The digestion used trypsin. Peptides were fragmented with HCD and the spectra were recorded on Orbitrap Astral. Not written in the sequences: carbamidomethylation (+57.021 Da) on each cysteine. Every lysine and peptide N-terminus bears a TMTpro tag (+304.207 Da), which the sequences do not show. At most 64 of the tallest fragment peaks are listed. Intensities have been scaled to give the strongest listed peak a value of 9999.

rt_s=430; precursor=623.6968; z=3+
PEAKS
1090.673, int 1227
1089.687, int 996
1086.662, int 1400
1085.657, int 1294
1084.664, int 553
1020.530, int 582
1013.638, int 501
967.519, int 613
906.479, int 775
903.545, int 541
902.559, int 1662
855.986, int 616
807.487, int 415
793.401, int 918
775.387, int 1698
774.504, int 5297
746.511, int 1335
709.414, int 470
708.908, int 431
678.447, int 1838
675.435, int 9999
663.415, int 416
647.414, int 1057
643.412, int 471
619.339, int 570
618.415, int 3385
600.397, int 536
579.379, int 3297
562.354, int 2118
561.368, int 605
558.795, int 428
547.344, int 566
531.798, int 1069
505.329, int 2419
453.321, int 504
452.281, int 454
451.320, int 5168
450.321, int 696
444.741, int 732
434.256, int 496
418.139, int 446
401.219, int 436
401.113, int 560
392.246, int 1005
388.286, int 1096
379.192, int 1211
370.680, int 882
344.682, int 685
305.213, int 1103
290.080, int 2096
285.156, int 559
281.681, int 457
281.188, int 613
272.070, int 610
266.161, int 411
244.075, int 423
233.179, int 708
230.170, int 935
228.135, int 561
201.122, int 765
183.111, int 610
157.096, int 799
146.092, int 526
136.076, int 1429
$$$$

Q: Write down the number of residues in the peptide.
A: Residue count: 11.

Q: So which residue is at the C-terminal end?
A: Lysine, K.

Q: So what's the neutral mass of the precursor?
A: Subtract 1.00728 from the m/z and multiply the result by 3: 1868.069 Da.

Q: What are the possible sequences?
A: SILGVQCEVQK (near certain)

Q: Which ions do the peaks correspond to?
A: [(451.320, "y1 +K"), (579.379, "y2 +Q"), (678.447, "y3 +V"), (807.487, "y4 +E"), (967.519, "y5 +C"), (392.246, "b1 +S"), (505.329, "b2 +I"), (618.415, "b3 +L"), (675.435, "b4 +G"), (774.504, "b5 +V"), (902.559, "b6 +Q"), (561.368, "y2-H2O"), (562.354, "y2-NH3"), (281.681, "y2-NH3(2+)"), (746.511, "a5"), (157.096, "internal GV"), (228.135, "internal VQ"), (272.070, "internal CE-H2O"), (285.156, "internal GVQ"), (290.080, "internal CE"), (418.139, "internal QCE"), (305.213, "tag ion")]